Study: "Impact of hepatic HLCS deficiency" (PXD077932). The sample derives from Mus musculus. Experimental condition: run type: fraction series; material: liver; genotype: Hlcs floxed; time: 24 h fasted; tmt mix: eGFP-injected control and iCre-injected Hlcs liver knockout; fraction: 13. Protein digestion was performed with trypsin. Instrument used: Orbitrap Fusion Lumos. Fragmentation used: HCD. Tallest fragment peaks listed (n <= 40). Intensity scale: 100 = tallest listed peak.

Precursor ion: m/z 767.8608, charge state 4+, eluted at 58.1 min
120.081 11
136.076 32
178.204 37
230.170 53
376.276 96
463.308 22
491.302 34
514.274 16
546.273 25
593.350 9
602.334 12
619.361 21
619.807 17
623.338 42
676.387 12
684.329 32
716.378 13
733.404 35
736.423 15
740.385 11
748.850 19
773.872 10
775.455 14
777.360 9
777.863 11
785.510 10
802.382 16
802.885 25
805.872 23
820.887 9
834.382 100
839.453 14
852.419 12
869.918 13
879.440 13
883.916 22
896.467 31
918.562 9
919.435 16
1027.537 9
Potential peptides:
- (tmt)-VTYM(ox)VHDFEEGGGVAM(ox)GMYNQDK(tmt)	80%
- (tmt)-VTYM(ox)VHDFEEGGGVAMGM(ox)YNQDK(tmt)	20%
The site of the modification is ambiguous.
Protein's organism: Mus musculus | Precursor neutral mass: 3067.414 Da
Assigned peaks (first sequence):
376.276	y1 +K(tmt)
491.302	y2 +D
619.361	y3 +Q
733.404	y4 +N
896.467	y5 +Y
593.350	b3 +(tmt)-VTY
740.385	b4 +M(ox)
839.453	b5 +V
546.273	b7 2+ +HD
619.807	b8 2+ +F
684.329	b9 2+ +E
748.850	b10 2+ +E
777.360	b11 2+ +G
805.872	b12 2+ +G
834.382	b13 2+ +G
883.916	b14 2+ +V
919.435	b15 2+ +A
602.334	y3-NH3
716.378	y4-NH3
879.440	y5-NH3
777.863	y13-H2O 2+
676.387	b4-CH4SO
775.455	b5-CH4SO
1027.537	b7-CH4SO
120.081	imm. F
136.076	imm. Y
230.170	tag ion